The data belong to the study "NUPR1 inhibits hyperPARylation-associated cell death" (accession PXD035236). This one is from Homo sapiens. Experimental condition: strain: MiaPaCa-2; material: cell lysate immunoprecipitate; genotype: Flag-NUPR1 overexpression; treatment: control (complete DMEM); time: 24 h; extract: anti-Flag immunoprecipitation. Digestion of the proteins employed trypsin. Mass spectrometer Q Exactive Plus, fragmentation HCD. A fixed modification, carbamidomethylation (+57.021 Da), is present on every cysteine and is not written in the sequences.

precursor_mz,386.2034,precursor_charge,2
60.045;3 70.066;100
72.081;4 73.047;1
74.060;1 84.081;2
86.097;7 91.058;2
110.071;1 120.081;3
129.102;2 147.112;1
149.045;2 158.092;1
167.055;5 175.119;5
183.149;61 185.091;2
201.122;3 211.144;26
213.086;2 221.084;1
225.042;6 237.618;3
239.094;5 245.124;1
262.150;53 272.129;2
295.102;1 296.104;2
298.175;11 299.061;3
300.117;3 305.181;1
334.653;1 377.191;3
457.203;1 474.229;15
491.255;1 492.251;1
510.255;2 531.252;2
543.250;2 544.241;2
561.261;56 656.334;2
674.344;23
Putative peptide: PLSPDSR (prob. 98%)
PTMs: none
Molecular formula: C32H54N10O12
Calculated mass: 770.3923 Da
Precursor mass error: -0.0 ppm
Intensity explained: 88%
Bond coverage: 5 of 6
Source protein: LIM domain and actin-binding protein 1 (LIMA1, Q9UHB6)
Protein positions: 360-366
Neutral mass: 770.392 Da
Order not fixed by the main ion series: P4-D5
Assigned peaks: 60.045 imm(S); 70.066 imm(P); 86.097 imm(L/I); 158.092 y1-NH3; 175.119 y1; 183.149 a2; 185.091 internal-SP; 201.122 internal-LS; 211.144 b2; 213.086 internal-PD; 237.618 y4++; 245.124 y2-NH3; 262.150 y2; 272.129 y5-H2O++; 298.175 b3; 300.117 internal-SPD; 457.203 y4-NH3; 474.229 y4; 510.255 b5; 543.250 y5-H2O; 561.261 y5; 656.334 y6-H2O; 674.344 y6